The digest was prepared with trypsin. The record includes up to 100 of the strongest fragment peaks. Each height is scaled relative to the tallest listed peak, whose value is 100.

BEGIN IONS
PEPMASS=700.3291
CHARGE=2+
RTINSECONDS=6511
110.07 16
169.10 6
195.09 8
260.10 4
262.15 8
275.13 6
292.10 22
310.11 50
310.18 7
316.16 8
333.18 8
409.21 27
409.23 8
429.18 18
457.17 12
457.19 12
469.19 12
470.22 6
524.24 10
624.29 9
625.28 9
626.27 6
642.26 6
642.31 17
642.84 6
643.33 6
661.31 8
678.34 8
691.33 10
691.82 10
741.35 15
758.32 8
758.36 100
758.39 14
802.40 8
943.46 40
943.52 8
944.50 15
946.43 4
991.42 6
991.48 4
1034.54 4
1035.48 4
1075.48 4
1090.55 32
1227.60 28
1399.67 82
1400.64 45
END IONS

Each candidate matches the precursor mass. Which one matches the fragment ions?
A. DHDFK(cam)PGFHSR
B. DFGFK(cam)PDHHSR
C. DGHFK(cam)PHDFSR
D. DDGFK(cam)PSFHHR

Select C (DGHFK(cam)PHDFSR). Matching the b and y ions to the spectrum gives 2 for A, 2 for B, 13 for C and 1 for D.

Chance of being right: 90%
Peak assignments: 110.07 (imm H); 195.09 (internal GH); 262.15 (y2); 292.10 (b3-H2O); 310.11 (b3); 409.21 (y3); 429.18 (a4); 457.19 (b4); 524.24 (y4); 624.29 (b5-H2O); 625.28 (b5-NH3); 642.31 (b5); 642.84 (y10++); 661.31 (y5); 691.33 (parent-H2O++); 691.82 (parent-NH3++); 741.35 (y6-NH3); 758.36 (y6); 943.46 (y7); 991.42 (b8); 1090.55 (y8); 1227.60 (y9); 1399.67 (parent)